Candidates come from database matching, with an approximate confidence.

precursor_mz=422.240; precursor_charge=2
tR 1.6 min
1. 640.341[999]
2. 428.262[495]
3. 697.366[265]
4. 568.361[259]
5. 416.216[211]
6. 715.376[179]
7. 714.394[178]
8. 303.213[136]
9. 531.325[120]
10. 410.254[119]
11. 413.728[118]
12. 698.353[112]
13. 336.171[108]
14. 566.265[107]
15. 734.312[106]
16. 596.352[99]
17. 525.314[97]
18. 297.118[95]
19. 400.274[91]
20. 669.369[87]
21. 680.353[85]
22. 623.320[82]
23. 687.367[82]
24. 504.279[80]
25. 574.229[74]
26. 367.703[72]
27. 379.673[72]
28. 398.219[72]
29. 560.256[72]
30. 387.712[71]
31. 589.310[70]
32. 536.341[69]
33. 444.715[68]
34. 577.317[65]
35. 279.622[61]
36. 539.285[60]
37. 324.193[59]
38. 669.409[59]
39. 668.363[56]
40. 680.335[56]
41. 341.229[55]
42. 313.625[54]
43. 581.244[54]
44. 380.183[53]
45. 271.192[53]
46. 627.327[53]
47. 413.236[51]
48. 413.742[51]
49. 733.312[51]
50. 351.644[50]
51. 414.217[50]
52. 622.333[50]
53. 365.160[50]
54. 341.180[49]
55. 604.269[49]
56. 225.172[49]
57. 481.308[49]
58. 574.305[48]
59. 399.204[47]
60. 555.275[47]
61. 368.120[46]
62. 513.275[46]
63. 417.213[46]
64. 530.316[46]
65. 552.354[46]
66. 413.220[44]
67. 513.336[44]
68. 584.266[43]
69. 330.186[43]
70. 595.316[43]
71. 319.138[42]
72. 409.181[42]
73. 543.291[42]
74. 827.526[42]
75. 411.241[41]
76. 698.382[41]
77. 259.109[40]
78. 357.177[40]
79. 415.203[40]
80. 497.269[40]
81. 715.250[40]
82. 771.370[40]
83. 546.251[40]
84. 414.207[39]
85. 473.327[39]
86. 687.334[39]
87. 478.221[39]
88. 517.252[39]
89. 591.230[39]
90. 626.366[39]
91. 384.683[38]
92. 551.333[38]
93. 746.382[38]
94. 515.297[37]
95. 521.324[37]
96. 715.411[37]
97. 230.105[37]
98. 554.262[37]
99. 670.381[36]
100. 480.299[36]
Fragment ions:
341.229  b(3)+
410.254  b(4)-H2O+
413.236  precursor-H2O++
413.728  precursor-NH3++
416.216  y(4)+
428.262  b(4)+
525.314  b(5)+
622.333  b(6)-H2O+
623.320  b(6)-NH3+
640.341  b(6)+
669.369  a(7)+
680.335  b(7)-NH3+
687.367  y(7)+
697.366  b(7)+
Rank 1: RLASPDGK
ID confidence: 0.95
Elemental formula: C35H62N12O12
Theoretical neutral mass: 842.4610 Da
Bonds covered: 6 of 7

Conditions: Sample organism: Adineta vaga. Soluble protein extraction by Dounce lysis, dialysis, FASP tryptic digestion, nanoUHPLC (C18 25 cm) on timsTOF Pro (Bruker) nanoLC-MS/MS. Sample conditions: material: whole animal soluble protein extract. Protease for the digest: trypsin. Instrument | timsTOF Pro.